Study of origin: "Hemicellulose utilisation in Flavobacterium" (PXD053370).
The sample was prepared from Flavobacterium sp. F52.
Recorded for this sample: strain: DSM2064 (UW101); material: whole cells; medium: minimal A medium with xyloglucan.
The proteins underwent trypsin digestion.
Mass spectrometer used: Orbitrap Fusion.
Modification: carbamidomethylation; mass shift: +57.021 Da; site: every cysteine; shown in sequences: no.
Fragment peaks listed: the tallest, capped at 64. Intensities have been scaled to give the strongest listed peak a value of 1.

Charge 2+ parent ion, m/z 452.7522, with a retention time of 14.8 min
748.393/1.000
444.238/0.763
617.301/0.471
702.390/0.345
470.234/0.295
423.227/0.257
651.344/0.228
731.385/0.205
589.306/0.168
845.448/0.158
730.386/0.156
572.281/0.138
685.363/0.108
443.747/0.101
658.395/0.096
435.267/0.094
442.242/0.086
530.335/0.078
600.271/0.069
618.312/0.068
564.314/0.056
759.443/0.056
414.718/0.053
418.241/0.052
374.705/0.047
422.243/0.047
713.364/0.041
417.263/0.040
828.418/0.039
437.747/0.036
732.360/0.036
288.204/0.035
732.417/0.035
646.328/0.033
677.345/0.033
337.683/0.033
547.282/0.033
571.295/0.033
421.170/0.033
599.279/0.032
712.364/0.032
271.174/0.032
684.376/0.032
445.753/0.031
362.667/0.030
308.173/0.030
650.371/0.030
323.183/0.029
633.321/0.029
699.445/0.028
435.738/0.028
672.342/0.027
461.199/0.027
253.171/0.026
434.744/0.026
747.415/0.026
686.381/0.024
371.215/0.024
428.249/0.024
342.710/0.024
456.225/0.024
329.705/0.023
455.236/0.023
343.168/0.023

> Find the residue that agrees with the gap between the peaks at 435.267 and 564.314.
Gap 129.047: glutamate (E), residue mass 129.043.

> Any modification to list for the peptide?
No, none.

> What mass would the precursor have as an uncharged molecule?
903.490 Da [(m/z − 1.00728) × 2].

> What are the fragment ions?
748.393 -> y6, 444.238 -> precursor-NH3++, 617.301 -> b5, 702.390 -> a6, 470.234 -> b4, 651.344 -> y5, 589.306 -> a5, 730.386 -> b6, 443.747 -> precursor-H2O++, 435.267 -> y3, 442.242 -> a4, 600.271 -> b5-NH3, 564.314 -> y4, 418.241 -> y3-NH3, 374.705 -> y6++, 713.364 -> b6-NH3, 288.204 -> y2, 547.282 -> y4-NH3, 712.364 -> b6-H2O, 271.174 -> y2-NH3, 323.183 -> b3-H2O, 461.199 -> int. PSEF

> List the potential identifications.
RPSEFLR
Posterior probability: 99%

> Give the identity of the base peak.
m/z 748.393 is assigned as y6, that is, the last 6 residues (PSEFLR), charge 1+.

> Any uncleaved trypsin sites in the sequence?
Count: 0.

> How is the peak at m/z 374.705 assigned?
The peak at m/z 374.705 comes from y6++, that is, the last 6 residues (PSEFLR), charge 2+.

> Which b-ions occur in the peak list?
b4, b5 and b6.